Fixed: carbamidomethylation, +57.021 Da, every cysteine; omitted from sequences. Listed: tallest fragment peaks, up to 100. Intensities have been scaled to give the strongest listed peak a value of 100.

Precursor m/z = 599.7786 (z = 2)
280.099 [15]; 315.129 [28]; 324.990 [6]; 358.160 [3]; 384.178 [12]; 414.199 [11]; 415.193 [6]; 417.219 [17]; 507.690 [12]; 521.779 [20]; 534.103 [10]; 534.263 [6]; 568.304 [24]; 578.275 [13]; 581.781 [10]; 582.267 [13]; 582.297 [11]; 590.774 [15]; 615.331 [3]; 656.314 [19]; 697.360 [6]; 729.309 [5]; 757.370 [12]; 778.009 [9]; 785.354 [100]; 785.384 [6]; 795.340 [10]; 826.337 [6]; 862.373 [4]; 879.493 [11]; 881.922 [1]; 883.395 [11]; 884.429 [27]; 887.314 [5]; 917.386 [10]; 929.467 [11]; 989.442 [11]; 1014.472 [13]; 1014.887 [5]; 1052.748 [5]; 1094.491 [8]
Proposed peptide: NAEVEGNFYR (90%)
Elemental formula: C52H75N15O18; Calculated monoisotopic mass: 1197.5415 Da; Error: +1.0 ppm; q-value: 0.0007; Neutral mass: 1197.543 Da
Peak labels: [(315.13, "b3"), (358.16, "int EVE"), (384.18, "y6-H2O²⁺"), (414.20, "b4"), (582.27, "y4-NH3"), (590.77, "precursor-H2O²⁺"), (656.31, "y5"), (785.35, "y6"), (884.43, "y7")]

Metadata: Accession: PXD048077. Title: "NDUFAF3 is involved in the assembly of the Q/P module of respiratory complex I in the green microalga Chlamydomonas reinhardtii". Source species: Chlamydomonas reinhardtii. The proteins underwent trypsin digestion. Instrument for these spectra: Q Exactive.